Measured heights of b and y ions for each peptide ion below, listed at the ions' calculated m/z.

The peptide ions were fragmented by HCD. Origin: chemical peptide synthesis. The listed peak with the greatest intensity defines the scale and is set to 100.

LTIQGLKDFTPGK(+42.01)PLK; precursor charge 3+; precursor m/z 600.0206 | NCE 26
147.113	2	y_1
215.139	18	b_2
341.218	62	y_6^2
357.250	12	y_3
391.742	4	y_7^2
435.258	2	b_8^2
456.282	2	b_4
513.303	4	b_5
527.355	1	y_4
559.316	6	b_10^2
584.377	7	y_5
586.837	4	y_10^2
626.387	4	b_6
643.379	1	y_11^2
671.890	24	y_12^2
681.429	100	y_6
735.919	22	y_13^2
782.477	9	y_7
792.461	59	y_14^2
842.985	33	y_15^2
869.509	6	b_8
929.545	3	y_8
1016.578	9	b_9
1044.572	5	y_9
1117.625	10	b_10
1172.667	2	y_10

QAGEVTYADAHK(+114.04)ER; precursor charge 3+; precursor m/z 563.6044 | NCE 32
175.119	9	y_1
200.103	9	b_2
257.124	2	b_3
304.162	12	y_2
342.183	24	y_4^2
377.701	31	y_5^2
386.167	2	b_4
435.215	18	y_6^2
470.733	37	y_7^2
485.235	1	b_5
546.299	38	y_3
552.265	67	y_8^2
602.789	100	y_9^2
652.323	43	y_10^2
683.358	39	y_4
693.326	1	b_12^2
716.844	5	y_11^2
745.355	23	y_12^2
749.346	1	b_7
754.395	28	y_5
780.874	5	y_13^2
869.422	40	y_6
940.460	45	y_7
1103.523	18	y_8
1204.571	12	y_9

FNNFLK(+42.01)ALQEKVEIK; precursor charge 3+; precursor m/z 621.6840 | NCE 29
147.113	18	y_1
260.197	27	y_2
262.119	54	b_2
376.162	17	b_3
389.239	3	y_3
437.256	3	y_7^2
488.308	8	y_4
493.798	5	y_8^2
523.230	4	b_4
529.316	15	y_9^2
614.369	58	y_10^2
616.403	3	y_5
670.911	85	y_11^2
744.445	52	y_12^2
745.445	16	y_6
801.467	100	y_13^2
858.488	52	y_14^2
873.504	11	y_7
986.588	16	y_8
1057.625	23	y_9
1227.731	11	y_10
1340.815	3	y_11

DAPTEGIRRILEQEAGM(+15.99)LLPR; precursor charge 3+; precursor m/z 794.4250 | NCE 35
175.119	2	y_1
272.172	2	y_2
676.370	2	b_12^2
773.434	100	y_7
804.921	1	b_14^2